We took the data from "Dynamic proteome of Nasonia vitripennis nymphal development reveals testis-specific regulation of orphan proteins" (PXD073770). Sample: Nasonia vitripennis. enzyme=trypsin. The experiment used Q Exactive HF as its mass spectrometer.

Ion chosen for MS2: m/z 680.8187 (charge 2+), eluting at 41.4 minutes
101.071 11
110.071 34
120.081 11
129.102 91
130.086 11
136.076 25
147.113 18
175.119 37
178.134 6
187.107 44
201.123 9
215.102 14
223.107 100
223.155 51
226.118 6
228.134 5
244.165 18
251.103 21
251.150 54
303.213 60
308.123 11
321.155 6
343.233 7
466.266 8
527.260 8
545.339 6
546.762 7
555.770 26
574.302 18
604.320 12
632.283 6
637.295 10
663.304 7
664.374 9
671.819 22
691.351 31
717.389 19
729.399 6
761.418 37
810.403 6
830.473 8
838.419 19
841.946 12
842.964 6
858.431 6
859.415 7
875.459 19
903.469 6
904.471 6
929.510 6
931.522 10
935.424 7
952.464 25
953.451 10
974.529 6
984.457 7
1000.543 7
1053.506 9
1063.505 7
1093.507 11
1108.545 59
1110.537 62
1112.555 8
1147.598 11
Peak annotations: y1 +R 175.119, y2 +K 303.213, y4 +WD 604.320, y5 +S 691.351, y6 +F 838.419, y7 +N 952.464, y8 +T 1053.506, y8^2+ 527.260, y9 +G 1110.537, y9^2+ 555.770, y10^2+ +Y 637.295, b2 +SY 251.103, b3 +G 308.123, y9-17 1093.507, y9-18^2+ 546.762, a2 223.107, immonium F 120.081, immonium Y 136.076
Candidate: SYGTNFSWDKR - confident, 99%
Modifications: none; Chemical formula: C61H85N17O19; Calculated monoisotopic mass: 1359.6208 Da; Precursor mass error: +1.5 ppm; Intensity explained: 40%; Bond coverage: 9 of 10; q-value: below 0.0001; Protein's organism: Nasonia vitripennis; Residues the ladder does not order: W8-D9